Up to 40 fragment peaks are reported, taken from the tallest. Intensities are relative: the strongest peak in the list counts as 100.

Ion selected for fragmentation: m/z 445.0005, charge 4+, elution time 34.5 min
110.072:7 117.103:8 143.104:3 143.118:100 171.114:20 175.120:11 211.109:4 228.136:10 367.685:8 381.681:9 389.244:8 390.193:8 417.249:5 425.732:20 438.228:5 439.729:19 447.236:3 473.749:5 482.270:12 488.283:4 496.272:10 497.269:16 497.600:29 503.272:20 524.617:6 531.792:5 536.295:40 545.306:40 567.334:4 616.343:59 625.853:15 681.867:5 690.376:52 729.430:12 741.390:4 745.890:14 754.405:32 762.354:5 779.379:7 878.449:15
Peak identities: {"175.120": "y1 +R", "417.249": "y3 +LE", "488.283": "y4 +A", "545.306": "y5 +G", "616.343": "y6 +A", "729.430": "y7 +L", "625.853": "y11++", "690.376": "y12++ +E", "754.405": "y13++ +Q", "503.272": "y13+++", "536.295": "y14+++ +V", "171.114": "b2 +GL", "681.867": "y12-NH3++", "745.890": "y13-NH3++", "143.118": "a2", "228.136": "VQ internal", "110.072": "imm H"}
Sequences that fit:
1. GLVQEVREHLAGALER	secure
Formula: C76H129N25O24
Calculated monoisotopic mass: 1775.9642 Da
Intensity explained: 68%
Protein match: Arginine--tRNA ligase (argS, A0A1M6KBN1)
Precursor neutral mass: 1775.973 Da
Stretches of unproven order: G1-L2, V6-H9, L14-E15

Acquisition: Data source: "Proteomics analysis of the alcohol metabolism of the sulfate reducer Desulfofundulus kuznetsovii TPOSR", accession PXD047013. The sample comes from Desulfofundulus sp. TPOSR. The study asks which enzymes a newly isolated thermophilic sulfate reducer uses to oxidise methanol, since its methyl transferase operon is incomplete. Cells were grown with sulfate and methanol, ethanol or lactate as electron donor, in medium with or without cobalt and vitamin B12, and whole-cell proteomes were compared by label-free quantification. Conditions of this sample: strain: TPOSR (DSM 110707); genome: GCF_011393055.1; material: cells; treatment: lactate (20 mM) as electron donor; time: mid-exponential phase. Digestion of the proteins employed trypsin. MS/MS on Orbitrap Exploris 480, fragmentation by HCD.